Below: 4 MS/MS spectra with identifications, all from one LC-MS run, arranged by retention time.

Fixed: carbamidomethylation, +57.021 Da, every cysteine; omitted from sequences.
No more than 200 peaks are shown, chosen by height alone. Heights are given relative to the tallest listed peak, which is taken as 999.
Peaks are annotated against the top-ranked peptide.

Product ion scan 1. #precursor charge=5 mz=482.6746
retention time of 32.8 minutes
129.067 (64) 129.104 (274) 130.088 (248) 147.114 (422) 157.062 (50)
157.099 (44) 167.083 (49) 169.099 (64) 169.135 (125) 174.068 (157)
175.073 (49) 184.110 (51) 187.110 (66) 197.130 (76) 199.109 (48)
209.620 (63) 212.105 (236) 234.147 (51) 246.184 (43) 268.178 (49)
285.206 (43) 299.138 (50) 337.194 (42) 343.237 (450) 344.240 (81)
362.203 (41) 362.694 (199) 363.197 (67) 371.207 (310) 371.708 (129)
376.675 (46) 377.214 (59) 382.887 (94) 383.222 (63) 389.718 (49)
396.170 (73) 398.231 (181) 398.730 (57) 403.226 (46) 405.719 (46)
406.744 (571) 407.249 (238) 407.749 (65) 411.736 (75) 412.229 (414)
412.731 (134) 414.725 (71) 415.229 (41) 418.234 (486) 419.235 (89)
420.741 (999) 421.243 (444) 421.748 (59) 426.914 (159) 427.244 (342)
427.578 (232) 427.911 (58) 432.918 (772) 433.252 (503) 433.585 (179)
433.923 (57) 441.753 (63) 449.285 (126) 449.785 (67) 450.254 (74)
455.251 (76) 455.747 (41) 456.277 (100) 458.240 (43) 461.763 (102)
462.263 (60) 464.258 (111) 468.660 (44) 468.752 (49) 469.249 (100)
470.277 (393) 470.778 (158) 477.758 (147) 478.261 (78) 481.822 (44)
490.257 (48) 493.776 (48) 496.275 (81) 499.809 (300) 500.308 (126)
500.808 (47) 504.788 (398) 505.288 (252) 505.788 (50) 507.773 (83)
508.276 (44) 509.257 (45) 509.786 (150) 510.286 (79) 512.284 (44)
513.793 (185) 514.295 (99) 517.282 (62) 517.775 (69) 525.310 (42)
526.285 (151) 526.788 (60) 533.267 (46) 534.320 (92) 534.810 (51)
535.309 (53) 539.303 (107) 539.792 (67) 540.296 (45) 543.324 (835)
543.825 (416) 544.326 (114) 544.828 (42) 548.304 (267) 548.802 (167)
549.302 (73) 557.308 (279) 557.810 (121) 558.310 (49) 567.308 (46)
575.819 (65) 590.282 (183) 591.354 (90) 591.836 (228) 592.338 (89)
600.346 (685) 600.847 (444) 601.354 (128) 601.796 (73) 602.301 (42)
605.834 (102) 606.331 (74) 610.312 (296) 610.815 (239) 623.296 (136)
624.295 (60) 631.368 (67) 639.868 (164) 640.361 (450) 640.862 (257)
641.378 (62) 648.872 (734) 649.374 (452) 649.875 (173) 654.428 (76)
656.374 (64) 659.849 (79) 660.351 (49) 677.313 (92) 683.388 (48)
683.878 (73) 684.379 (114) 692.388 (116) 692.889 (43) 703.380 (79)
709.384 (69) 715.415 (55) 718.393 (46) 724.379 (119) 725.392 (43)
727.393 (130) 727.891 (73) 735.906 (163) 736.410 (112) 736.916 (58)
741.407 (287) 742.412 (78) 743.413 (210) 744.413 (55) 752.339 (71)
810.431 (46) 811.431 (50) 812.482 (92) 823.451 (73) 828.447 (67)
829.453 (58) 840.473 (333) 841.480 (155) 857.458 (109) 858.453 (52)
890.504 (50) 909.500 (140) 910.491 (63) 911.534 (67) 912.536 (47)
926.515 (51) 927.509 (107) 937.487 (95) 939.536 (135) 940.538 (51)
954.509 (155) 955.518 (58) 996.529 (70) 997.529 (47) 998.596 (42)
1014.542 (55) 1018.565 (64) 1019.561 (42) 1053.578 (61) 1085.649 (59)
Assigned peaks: y1-H2O = 129.104, y1-NH3 = 130.088, y1 = 147.114, int. SS-H2O = 157.062, int. GV = 157.099, int. VS-H2O = 169.099, int. PV-CO = 169.135, int. SS = 175.073, int. PN-CO = 184.110, int. VS = 187.110, int. PV = 197.130, int. PT = 199.109, int. PN = 212.105, y2 = 246.184, b2-NH3 = 268.178, b2 = 285.206, int. SPN = 299.138, y3 = 343.237, y3 M+1 = 344.240, b7-H2O++ = 362.203, b7-NH3++ = 362.694, b7-NH3++ M+1 = 363.197, b7++ = 371.207, b7++ M+1 = 371.708, b8-H2O++ = 411.736, b8-NH3++ = 412.229, b8-NH3++ M+1 = 412.731, b8++ = 420.741, b8++ M+1 = 421.243, b8++ M+2 = 421.748, y12+++ = 432.918, y12+++ M+1 = 433.252, y12+++ M+2 = 433.585, y12+++ M+3 = 433.923, y8++ = 449.285, y8++ M+1 = 449.785, b9-NH3++ = 461.763, b9-NH3++ M+1 = 462.263, b9++ = 470.277, b9++ M+1 = 470.778, y9++ = 499.809, y9++ M+1 = 500.308, y9++ M+2 = 500.808, b10-H2O++ = 504.788, b10-H2O++ M+1 = 505.288, b10-H2O++ M+2 = 505.788, b10++ = 513.793, b10++ M+1 = 514.295, y10-H2O++ = 534.320, y10-NH3++ = 534.810, y10-NH3++ M+1 = 535.309, y10++ = 543.324, y10++ M+1 = 543.825, y10++ M+2 = 544.326, y10++ M+3 = 544.828, b11-H2O++ = 548.304, b11-H2O++ M+1 = 548.802, b11-H2O++ M+2 = 549.302, b11++ = 557.308, b11++ M+1 = 557.810, b11++ M+2 = 558.310, y11-NH3++ = 591.836, y11-NH3++ M+1 = 592.338, y11++ = 600.346, y11++ M+1 = 600.847, y11++ M+2 = 601.354, b12++ = 605.834, b12++ M+1 = 606.331, y12-H2O++ = 639.868, y12-NH3++ = 640.361, y12-NH3++ M+1 = 640.862, y12++ = 648.872, y12++ M+1 = 649.374, y12++ M+2 = 649.875, y6 = 654.428, y13-H2O++ = 683.388, y13-NH3++ = 683.878, b6 = 684.379, y13++ = 692.388, y13++ M+1 = 692.889, b7-NH3 = 724.379, y14-NH3++ = 727.393, y14-NH3++ M+1 = 727.891, y14++ = 735.906, y14++ M+1 = 736.410, y14++ M+2 = 736.916, b7 = 741.407, b7 M+1 = 742.412, a8 = 812.482, b8-NH3 = 823.451, b8 = 840.473, b8 M+1 = 841.480, b9 = 939.536, b9 M+1 = 940.538, y20++ = 1014.542, y10 = 1085.649
Hits: {"KRPTSNGVVSSPNSTSRPTLPVK": "confident"}

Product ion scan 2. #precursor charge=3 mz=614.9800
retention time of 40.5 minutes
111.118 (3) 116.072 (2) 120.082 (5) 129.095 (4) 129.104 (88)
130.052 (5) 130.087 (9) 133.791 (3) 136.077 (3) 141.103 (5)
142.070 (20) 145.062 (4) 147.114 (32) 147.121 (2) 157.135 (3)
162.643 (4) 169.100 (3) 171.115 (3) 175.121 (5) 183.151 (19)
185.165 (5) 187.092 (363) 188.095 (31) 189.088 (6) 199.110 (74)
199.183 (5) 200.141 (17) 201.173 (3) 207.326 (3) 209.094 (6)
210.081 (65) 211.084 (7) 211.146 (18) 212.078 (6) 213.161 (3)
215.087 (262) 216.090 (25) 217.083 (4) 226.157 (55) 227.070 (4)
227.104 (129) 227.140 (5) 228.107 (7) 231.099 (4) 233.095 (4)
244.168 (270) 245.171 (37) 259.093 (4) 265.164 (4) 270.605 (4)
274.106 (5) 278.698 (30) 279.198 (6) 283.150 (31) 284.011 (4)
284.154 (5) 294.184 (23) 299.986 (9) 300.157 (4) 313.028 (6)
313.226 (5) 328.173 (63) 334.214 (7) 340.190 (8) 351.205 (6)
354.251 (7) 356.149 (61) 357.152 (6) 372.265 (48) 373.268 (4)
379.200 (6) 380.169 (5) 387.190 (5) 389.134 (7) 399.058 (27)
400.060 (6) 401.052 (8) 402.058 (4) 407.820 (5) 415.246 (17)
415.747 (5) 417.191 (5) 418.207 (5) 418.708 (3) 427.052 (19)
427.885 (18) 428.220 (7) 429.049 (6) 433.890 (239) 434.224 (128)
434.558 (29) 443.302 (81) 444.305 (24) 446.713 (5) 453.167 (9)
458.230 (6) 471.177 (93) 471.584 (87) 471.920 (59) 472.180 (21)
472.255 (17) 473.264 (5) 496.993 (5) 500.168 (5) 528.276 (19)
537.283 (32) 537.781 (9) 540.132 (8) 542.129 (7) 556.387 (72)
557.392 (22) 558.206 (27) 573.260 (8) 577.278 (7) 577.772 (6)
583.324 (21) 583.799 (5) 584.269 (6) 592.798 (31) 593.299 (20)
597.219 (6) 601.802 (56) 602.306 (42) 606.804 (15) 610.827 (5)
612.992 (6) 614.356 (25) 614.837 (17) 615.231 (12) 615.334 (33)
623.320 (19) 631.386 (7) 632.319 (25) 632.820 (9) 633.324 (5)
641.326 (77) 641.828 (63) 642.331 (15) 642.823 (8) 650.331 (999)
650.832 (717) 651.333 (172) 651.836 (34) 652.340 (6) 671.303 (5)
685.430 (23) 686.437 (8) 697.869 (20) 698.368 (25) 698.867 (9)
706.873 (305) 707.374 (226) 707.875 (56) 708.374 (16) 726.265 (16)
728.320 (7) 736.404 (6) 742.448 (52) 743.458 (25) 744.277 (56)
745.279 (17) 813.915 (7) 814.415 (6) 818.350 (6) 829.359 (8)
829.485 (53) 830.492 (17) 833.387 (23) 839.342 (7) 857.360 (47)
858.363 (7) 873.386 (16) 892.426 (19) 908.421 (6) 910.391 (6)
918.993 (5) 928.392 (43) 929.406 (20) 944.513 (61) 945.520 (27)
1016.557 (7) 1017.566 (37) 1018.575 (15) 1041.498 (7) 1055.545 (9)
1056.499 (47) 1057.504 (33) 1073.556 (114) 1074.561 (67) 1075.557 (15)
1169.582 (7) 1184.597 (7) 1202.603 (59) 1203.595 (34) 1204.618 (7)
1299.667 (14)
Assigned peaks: y1-H2O = 129.104, y1-NH3 = 130.087, int. SG = 145.062, y1 = 147.114, int. LP-CO = 183.151, int. VL-CO = 185.165, int. PE-CO = 199.110, int. AK = 200.141, int. PE-H2O = 209.094, int. LP = 211.146, int. VL = 213.161, y2-H2O = 226.157, int. PE = 227.104, y2-NH3 = 227.140, int. PE M+1 = 228.107, int. EE-CO = 231.099, y2 = 244.168, y2 M+1 = 245.171, int. EE = 259.093, int. SGE = 274.106, y5++ = 278.698, y5++ M+1 = 279.198, int. GEL = 300.157, int. LAK = 313.226, y6-H2O++ = 334.214, int. LPE = 340.190, y3-H2O = 354.251, int. PEE = 356.149, int. PEE M+1 = 357.152, y3 = 372.265, y3 M+1 = 373.268, int. SGEL = 387.190, int. EDSG = 389.134, y8++ = 415.246, y8++ M+1 = 415.747, y4 = 443.302, y4 M+1 = 444.305, int. PEED = 471.177, y13+++ = 471.584, y13+++ M+1 = 471.920, int. PEED M+1 = 472.180, y13+++ M+2 = 472.255, y10-H2O++ = 528.276, y10++ = 537.283, y10++ M+1 = 537.781, y5 = 556.387, y5 M+1 = 557.392, int. PEEDS = 558.206, y11-H2O++ = 592.798, y11-H2O++ M+1 = 593.299, y11++ = 601.802, y11++ M+1 = 602.306, int. PEEDSG = 615.231, y12-H2O++ = 641.326, y12-H2O++ M+1 = 641.828, y12-H2O++ M+2 = 642.331, y12++ = 650.331, y12++ M+1 = 650.832, y12++ M+2 = 651.333, y12++ M+3 = 651.836, y6 = 685.430, y6 M+1 = 686.437, y13-H2O++ = 697.869, y13-H2O++ M+1 = 698.368, y13-H2O++ M+2 = 698.867, y13++ = 706.873, y13++ M+1 = 707.374, y13++ M+2 = 707.875, y13++ M+3 = 708.374, y7 = 742.448, y7 M+1 = 743.458, y8 = 829.485, y8 M+1 = 830.492, y9 = 944.513, y9 M+1 = 945.520, y10-H2O = 1055.545, y10 = 1073.556, y10 M+1 = 1074.561, y10 M+2 = 1075.557, y11-H2O = 1184.597, y11 = 1202.603
Hits: {"[Carbamyl]-KCVLPEEDSGELAKPK": "fairly confident"}

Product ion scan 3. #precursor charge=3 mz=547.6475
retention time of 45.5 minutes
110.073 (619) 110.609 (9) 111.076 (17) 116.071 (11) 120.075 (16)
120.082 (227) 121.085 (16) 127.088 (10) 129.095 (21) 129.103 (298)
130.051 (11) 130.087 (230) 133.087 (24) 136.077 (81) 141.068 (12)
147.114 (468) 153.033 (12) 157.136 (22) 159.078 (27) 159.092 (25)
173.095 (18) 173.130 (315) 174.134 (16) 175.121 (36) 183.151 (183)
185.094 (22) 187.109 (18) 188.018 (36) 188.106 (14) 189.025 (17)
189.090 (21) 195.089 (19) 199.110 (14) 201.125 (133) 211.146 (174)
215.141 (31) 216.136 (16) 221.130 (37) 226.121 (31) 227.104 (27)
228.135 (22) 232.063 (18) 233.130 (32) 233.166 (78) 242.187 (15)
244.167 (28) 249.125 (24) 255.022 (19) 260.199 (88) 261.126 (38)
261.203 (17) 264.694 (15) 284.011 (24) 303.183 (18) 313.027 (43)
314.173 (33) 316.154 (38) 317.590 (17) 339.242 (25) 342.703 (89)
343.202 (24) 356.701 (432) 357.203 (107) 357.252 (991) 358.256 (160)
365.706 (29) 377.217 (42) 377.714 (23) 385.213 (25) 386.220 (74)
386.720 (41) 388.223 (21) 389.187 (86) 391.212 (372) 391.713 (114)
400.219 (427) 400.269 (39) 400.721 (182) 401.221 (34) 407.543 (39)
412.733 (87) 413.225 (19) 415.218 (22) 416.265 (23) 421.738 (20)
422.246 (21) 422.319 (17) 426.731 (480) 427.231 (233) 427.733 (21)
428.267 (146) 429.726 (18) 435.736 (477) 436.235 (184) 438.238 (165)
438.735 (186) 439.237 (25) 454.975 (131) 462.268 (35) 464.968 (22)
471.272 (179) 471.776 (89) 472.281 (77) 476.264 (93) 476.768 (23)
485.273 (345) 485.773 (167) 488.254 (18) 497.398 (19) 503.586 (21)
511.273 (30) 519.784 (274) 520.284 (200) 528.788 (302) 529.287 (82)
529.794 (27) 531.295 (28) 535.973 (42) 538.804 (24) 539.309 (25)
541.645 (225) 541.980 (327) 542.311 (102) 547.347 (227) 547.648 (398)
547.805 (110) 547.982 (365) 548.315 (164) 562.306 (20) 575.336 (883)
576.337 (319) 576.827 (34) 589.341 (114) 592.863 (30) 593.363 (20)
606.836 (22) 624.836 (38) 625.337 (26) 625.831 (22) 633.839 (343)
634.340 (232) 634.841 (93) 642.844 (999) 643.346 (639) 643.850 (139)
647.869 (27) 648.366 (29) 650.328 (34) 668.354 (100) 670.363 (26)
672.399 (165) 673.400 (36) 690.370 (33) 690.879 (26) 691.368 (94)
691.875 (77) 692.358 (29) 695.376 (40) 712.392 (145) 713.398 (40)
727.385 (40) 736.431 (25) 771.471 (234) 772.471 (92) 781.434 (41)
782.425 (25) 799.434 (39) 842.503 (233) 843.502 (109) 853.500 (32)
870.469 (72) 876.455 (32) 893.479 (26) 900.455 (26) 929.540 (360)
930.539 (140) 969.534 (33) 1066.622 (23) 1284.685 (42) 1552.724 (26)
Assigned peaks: immonium H = 110.073, immonium H M+1 = 111.076, immonium F = 120.082, immonium F M+1 = 121.085, y1-H2O = 129.103, y1-NH3 = 130.087, int. SA-H2O = 141.068, y1 = 147.114, int. SA = 159.078, int. SI-CO = 173.130, int. SI-CO M+1 = 174.134, int. PI-CO = 183.151, int. VS = 187.109, int. SI = 201.125, int. PI = 211.146, y2-H2O = 242.187, y2 = 260.199, y2 M+1 = 261.203, int. SLD = 316.154, y3-H2O = 339.242, b6++ = 356.701, b6++ M+1 = 357.203, y3 = 357.252, y3 M+1 = 358.256, b7-H2O++ = 391.212, b7-H2O++ M+1 = 391.713, b7++ = 400.219, a4 = 400.269, b7++ M+1 = 400.721, b7++ M+2 = 401.221, b8-H2O++ = 426.731, b8-H2O++ M+1 = 427.231, b8-H2O++ M+2 = 427.733, b4 = 428.267, b8++ = 435.736, b8++ M+1 = 436.235, b9-H2O++ = 476.264, b9-H2O++ M+1 = 476.768, b9++ = 485.273, b9++ M+1 = 485.773, b10-H2O++ = 519.784, b10-H2O++ M+1 = 520.284, b10++ = 528.788, b10++ M+1 = 529.287, b10++ M+2 = 529.794, precursor-H2O+++ = 541.645, precursor-NH3+++ = 541.980, precursor-NH3+++ M+1 = 542.311, precursor+++ = 547.648, precursor+++ M+1 = 547.982, precursor+++ M+2 = 548.315, b5 = 575.336, b5 M+1 = 576.337, b12-H2O++ = 633.839, b12-H2O++ M+1 = 634.340, b12-H2O++ M+2 = 634.841, b12++ = 642.844, b12++ M+1 = 643.346, b12++ M+2 = 643.850, y6 = 672.399, y6 M+1 = 673.400, b13++ = 691.368, b13++ M+1 = 691.875, b6-NH3 = 695.376, b6 = 712.392, b6 M+1 = 713.398, y7 = 771.471, y7 M+1 = 772.471, b7 = 799.434, y8 = 842.503, y8 M+1 = 843.502, b8 = 870.469, y9 = 929.540, y9 M+1 = 930.539, b9 = 969.534, b12 = 1284.685
Hits: {"RSIAFHSAVSLDPIK": "confident"}

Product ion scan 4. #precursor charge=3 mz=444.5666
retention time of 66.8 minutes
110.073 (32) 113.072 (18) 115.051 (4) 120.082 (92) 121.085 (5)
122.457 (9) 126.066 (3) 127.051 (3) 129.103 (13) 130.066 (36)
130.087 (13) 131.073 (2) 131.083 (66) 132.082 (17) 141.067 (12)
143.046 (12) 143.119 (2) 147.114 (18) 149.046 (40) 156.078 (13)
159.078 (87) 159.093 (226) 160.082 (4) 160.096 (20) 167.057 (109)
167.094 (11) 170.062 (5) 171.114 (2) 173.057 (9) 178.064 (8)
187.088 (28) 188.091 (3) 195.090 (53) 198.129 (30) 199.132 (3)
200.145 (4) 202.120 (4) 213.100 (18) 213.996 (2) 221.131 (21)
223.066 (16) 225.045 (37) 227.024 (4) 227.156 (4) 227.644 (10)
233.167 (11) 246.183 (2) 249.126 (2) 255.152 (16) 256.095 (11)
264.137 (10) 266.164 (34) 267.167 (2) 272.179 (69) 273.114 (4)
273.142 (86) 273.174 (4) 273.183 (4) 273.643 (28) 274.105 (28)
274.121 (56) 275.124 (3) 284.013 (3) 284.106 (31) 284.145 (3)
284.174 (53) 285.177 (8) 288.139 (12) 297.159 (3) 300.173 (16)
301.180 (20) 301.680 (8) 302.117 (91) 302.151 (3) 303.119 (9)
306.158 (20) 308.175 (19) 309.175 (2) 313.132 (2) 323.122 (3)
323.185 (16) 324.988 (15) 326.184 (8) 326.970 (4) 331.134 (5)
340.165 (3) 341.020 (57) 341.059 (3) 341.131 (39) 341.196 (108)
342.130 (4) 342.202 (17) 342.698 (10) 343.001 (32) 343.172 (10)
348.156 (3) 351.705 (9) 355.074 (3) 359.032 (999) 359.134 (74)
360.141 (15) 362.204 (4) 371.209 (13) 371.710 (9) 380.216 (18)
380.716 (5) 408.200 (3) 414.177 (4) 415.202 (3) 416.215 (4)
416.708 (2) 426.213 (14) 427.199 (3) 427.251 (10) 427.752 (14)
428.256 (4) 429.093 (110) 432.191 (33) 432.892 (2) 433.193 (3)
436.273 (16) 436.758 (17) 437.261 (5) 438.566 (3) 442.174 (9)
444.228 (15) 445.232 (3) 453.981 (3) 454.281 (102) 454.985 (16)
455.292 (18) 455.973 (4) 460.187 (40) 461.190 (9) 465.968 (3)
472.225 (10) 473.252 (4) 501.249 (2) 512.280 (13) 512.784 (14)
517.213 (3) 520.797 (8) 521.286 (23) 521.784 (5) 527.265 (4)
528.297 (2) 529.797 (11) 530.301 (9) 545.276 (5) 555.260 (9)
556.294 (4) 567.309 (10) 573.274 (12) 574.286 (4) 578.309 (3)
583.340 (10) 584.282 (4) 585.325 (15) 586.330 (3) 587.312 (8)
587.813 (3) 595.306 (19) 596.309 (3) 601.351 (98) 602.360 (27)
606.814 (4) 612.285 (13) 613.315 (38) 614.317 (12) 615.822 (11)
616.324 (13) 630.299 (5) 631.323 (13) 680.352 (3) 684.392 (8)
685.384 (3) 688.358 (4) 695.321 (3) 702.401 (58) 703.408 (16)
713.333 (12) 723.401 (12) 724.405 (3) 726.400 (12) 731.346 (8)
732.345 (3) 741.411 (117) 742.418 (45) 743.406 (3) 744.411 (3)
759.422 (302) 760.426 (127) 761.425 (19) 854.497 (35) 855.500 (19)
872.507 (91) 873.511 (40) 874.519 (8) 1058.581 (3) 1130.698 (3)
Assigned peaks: immonium H = 110.073, immonium F = 120.082, immonium F M+1 = 121.085, y1-H2O = 129.103, y1-NH3 = 130.087, a2 = 131.083, b2-H2O = 141.067, int. IG-CO = 143.119, y1 = 147.114, b2 = 159.078, immonium W = 159.093, b2 M+1 = 160.082, immonium W M+1 = 160.096, int. GH-CO = 167.094, int. IG = 171.114, int. GD = 173.057, int. GH = 195.090, int. TF-CO = 221.131, y4++ = 227.644, int. TF = 249.126, b3-H2O = 256.095, y2-H2O = 266.164, y2-H2O M+1 = 267.167, int. WI-CO = 272.179, b3 = 274.105, int. DW-CO = 274.121, int. DW-CO M+1 = 275.124, y2 = 284.174, y2 M+1 = 285.177, int. WI = 300.173, y5++ = 301.180, y5++ M+1 = 301.680, int. DW = 302.117, int. DW M+1 = 303.119, int. LGH = 308.175, int. LGH M+1 = 309.175, y3-H2O = 323.185, y3 = 341.196, y3 M+1 = 342.202, y6-H2O++ = 342.698, y6++ = 351.705, y7-H2O++ = 371.209, y7-H2O++ M+1 = 371.710, y7++ = 380.216, y7++ M+1 = 380.716, int. DWI = 415.202, y8-H2O++ = 427.752, y8-H2O++ M+1 = 428.256, a4 = 432.191, a4 M+1 = 433.193, y4-H2O = 436.273, y8++ = 436.758, y8++ M+1 = 437.261, precursor-H2O+++ = 438.566, b4-H2O = 442.174, y4 = 454.281, b4 = 460.187, b4 M+1 = 461.190, int. GDWI = 472.225, y9-H2O++ = 520.797, y9-NH3++ = 521.286, y9-NH3++ M+1 = 521.784, y9++ = 529.797, y9++ M+1 = 530.301, a5 = 545.276, b5-H2O = 555.260, b5 = 573.274, y10-H2O++ = 578.309, b11-H2O++ = 584.282, y10++ = 587.312, y10++ M+1 = 587.813, y5 = 601.351, y11-H2O++ = 606.814, b6-H2O = 612.285, y11++ = 615.822, y11++ M+1 = 616.324, b6 = 630.299, y6-H2O = 684.392, y6 = 702.401, y6 M+1 = 703.408, b7-H2O = 713.333, b7 = 731.346, b7 M+1 = 732.345, y7-H2O = 741.411, y7-H2O M+1 = 742.418, y7 = 759.422, y7 M+1 = 760.426, y7 M+2 = 761.425, y8-H2O = 854.497, y8-H2O M+1 = 855.500, y8 = 872.507, y8 M+1 = 873.511, y8 M+2 = 874.519, y9 = 1058.581
Hits: {"TGDWIGTFLGHK": "confident"}

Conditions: Sample organism: Homo sapiens. Fragmentation used: HCD.